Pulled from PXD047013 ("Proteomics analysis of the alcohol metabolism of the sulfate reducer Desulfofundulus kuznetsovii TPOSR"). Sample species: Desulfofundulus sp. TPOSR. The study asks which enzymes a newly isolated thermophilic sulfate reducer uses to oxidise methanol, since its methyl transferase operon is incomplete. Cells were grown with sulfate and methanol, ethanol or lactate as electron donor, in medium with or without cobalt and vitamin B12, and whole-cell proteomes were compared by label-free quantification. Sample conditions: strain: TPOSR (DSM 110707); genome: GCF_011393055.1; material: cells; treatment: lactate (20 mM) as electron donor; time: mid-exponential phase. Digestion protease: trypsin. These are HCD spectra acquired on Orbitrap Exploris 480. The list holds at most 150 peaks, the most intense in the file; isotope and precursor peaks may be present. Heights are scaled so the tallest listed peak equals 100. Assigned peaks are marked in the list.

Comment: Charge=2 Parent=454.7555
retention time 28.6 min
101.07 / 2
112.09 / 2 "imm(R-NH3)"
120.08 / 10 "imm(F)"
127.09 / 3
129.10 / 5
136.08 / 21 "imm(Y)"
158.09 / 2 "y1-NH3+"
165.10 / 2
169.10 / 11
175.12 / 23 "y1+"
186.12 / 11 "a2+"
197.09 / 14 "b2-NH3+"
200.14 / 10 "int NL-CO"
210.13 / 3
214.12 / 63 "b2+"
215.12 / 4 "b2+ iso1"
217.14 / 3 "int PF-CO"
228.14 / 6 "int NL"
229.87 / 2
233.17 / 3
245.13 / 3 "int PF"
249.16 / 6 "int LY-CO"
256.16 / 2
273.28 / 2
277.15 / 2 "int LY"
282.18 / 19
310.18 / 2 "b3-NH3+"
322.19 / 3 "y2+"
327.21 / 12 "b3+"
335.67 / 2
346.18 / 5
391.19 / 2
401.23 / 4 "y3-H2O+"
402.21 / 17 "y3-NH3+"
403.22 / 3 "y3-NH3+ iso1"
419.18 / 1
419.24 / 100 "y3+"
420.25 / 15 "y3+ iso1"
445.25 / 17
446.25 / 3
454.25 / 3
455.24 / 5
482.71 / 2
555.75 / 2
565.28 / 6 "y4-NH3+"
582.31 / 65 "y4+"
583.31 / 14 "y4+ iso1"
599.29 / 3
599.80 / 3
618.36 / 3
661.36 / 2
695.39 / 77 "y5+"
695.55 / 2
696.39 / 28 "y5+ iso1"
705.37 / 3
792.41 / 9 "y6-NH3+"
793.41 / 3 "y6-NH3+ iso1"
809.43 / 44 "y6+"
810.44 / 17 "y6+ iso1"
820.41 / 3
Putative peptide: VNLYPFR
ID confidence: 99%
Mods: none | Precursor error: +5.3 ppm | Matched intensity: 84% | Bond coverage: 6 of 6 | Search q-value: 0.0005 | Order taken from the database: none